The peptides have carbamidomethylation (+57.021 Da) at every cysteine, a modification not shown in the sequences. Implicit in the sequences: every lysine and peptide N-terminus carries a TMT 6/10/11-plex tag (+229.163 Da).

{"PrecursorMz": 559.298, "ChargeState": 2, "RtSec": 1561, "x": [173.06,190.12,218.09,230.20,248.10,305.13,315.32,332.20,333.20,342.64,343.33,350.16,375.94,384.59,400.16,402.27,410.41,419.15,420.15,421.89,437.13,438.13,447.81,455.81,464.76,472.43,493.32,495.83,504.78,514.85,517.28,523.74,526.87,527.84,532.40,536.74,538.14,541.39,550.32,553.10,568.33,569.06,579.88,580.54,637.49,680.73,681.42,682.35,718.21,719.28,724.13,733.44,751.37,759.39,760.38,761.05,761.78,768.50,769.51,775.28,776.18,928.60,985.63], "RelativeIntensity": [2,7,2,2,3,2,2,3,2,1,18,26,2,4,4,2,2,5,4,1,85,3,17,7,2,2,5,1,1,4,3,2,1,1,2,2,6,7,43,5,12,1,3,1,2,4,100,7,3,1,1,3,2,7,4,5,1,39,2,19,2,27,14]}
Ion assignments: 681.42 = b5, 437.13 = y4, 768.50 = b6, 928.60 = b7, 350.16 = y3, 775.28 = y8, 343.33 = b1, 985.63 = b8, 568.33 = b4, 190.12 = y2, 682.35 = b5 13C, 419.15 = y4-18, 400.16 = b2, 438.13 = y4 13C, 718.21 = y7, 332.20 = y3-18, 776.18 = y8 13C, 769.51 = b6 13C, 173.06 = y2-17, 719.28 = y7 13C
Peptide call: IGPALSCGN (0.80) / LGPALSCGN (0.20)
The I/L forms fit the peaks equally well.
Precursor neutral mass: 1116.581 Da

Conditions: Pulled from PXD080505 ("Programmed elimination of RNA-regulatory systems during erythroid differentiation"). Organisms in this study: Homo sapiens and Mus musculus. Sample details: material: sorted blood reticulocytes; method: TMT multiplexed, SPS-MS3 with FAIMS; fraction: BPRP fraction 07. Digestion: trypsin. Method used for fragmentation: CID. The fragment scans are low resolution (about ±0.5 m/z).